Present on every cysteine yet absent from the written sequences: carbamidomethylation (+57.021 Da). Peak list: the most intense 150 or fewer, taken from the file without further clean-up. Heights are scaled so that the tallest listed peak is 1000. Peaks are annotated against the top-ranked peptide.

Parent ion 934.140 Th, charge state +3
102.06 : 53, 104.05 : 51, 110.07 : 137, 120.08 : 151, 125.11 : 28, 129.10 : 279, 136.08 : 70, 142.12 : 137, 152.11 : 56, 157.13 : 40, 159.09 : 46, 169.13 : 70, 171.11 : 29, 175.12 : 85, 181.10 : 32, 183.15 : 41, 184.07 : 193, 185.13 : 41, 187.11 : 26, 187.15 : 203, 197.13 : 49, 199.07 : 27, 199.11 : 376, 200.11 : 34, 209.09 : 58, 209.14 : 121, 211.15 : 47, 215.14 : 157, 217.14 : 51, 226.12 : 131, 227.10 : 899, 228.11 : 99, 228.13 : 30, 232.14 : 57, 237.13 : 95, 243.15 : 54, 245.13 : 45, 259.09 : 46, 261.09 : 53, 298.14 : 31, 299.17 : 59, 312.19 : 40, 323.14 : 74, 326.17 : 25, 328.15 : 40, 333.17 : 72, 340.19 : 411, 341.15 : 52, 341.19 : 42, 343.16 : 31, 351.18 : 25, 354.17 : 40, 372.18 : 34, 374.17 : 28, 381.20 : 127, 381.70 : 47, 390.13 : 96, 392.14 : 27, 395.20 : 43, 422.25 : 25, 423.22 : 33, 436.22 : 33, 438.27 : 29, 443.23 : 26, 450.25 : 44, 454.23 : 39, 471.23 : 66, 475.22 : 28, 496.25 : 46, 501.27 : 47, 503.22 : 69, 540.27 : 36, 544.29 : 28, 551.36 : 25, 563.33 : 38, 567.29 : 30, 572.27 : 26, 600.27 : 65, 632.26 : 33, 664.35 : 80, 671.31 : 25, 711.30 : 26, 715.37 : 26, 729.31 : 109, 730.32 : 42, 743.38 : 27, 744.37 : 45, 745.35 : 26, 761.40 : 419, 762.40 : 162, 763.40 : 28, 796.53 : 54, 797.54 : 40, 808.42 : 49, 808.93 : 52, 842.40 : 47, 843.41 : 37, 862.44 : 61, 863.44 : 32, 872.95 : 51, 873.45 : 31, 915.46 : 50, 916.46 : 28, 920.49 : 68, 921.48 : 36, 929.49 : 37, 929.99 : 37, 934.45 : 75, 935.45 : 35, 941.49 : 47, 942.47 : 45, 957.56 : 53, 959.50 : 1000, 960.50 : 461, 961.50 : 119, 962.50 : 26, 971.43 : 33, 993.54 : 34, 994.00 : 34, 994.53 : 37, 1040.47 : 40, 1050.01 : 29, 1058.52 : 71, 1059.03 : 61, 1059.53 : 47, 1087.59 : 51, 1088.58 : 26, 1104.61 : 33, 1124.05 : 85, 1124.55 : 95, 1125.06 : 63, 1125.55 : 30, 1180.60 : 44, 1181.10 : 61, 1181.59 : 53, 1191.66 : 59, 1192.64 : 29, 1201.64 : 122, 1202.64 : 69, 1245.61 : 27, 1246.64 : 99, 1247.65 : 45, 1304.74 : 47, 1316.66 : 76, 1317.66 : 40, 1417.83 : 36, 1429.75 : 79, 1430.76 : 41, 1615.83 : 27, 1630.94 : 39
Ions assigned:
ion	m/z
Imm-E	102.06
Imm-M	104.05
Imm-Y	136.08
y1	175.12
a2	187.15
b2-H2O	197.13
b2	215.14
y2	232.14
b3	312.19
PEI internal	340.19
PEI internal 13C	341.19
LDN internal	343.16
EEI-H2O internal	354.17
EEI internal	372.18
EIM internal	374.17
y7^2	381.20
y7^2 13C	381.70
MEE internal	390.13
b4-H2O	423.22
PEIM internal	471.23
y4	496.25
EIME internal	503.22
y5	567.29
PEIME internal	600.27
y6	664.35
y13^2	715.37
PEIMEE internal	729.31
PEIMEE internal 13C	730.32
y7-H2O	743.38
y7-NH3	744.37
y7	761.40
y7 13C	762.40
y7 13C2	763.40
y15^2	808.42
y15^2 13C	808.93
y8	862.44
y16^2	872.95
y16^2 13C	873.45
y17-H2O^2	920.49
y17^2	929.49
y17^2 13C	929.99
y9-H2O	941.49
y9-NH3	942.47
y9	959.50
y9 13C	960.50
y9 13C2	961.50
y9 13C3	962.50
y18^2	994.00
y19^2	1058.52
y19^2 13C	1059.03
y19^2 13C2	1059.53
y10	1087.59
y20^2	1124.05
y20^2 13C	1124.55
y20^2 13C2	1125.06
y20^2 13C3	1125.55
y21^2	1180.60
y21^2 13C	1181.10
y11	1201.64
y11 13C	1202.64
y12	1316.66
y12 13C	1317.66
y13	1429.75
y13 13C	1430.76
Best match: LTPEIMEEIESVLDNKPTPPATYGR
Estimated confidence: confident, 99%
Elemental formula: C123H198N30O42S | Backbone bonds with an ion: 21 of 24 | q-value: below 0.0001 | Taxon: Neurospora crassa | Neutral mass: 2799.398 Da | Residues the ladder does not order: L1-T2, S11-V12, T22-Y23

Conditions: Origin (species): Neurospora crassa. Cleavage enzyme: trypsin. The measurements were made on Q Exactive.